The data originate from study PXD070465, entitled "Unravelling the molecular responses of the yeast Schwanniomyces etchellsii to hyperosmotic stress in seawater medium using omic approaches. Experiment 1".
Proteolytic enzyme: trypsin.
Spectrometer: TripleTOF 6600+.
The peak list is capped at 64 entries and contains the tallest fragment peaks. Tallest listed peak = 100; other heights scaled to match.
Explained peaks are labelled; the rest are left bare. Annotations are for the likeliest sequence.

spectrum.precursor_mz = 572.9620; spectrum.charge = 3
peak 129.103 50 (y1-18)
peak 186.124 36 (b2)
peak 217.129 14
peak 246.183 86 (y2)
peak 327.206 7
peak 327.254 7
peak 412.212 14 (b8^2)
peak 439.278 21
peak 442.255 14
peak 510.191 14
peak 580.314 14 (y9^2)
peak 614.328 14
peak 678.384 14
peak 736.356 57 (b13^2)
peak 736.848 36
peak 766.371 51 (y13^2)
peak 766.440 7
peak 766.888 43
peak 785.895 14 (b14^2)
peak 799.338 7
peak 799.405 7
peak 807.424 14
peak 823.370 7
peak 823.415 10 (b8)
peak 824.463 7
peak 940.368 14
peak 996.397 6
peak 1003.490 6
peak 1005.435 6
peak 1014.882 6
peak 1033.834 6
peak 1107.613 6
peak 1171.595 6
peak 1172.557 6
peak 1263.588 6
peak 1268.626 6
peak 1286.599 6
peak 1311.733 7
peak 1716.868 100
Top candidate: GKGGEEHKAYWLDVK
Match confidence: high, 90%
Modified residues: none; Molecular formula: C78H117N21O23; Mass error: +0.6 ppm; Bonds covered: 5 of 14; Neutral mass: 1715.864 Da; Order not fixed by the main ion series: G1-K2, G3-E6, H7-K8, A9-D13